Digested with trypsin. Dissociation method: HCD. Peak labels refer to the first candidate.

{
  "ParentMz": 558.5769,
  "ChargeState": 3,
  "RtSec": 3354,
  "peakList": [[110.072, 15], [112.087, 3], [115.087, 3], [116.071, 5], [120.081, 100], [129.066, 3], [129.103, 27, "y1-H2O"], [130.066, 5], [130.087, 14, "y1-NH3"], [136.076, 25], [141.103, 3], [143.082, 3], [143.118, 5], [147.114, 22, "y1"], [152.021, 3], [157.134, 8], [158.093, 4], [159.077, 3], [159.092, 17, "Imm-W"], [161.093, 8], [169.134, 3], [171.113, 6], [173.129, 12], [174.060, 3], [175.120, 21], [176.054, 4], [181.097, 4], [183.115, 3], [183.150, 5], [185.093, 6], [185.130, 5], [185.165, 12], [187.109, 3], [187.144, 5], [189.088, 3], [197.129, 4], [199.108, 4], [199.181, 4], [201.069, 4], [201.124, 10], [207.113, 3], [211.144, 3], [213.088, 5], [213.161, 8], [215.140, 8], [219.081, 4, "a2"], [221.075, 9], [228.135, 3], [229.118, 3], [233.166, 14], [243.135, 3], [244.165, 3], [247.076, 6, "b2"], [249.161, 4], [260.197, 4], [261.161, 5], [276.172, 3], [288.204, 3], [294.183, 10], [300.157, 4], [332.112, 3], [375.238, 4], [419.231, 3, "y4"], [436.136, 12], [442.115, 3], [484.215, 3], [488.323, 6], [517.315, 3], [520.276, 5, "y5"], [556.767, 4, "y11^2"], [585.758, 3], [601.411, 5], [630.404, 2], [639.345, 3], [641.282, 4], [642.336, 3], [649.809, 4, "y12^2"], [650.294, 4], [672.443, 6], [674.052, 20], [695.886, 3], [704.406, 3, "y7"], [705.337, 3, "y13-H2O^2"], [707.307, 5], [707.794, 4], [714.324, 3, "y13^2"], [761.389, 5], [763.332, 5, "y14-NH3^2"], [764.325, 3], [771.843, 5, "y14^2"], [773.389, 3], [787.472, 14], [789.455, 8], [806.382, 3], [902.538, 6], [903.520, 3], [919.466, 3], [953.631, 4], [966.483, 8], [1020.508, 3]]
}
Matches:
- MDEWGVDVALTGSQK with a calcium ion in place of two protons (+37.947 Da) (unlocalised) 0.40
Precursor neutral mass: 1672.709 Da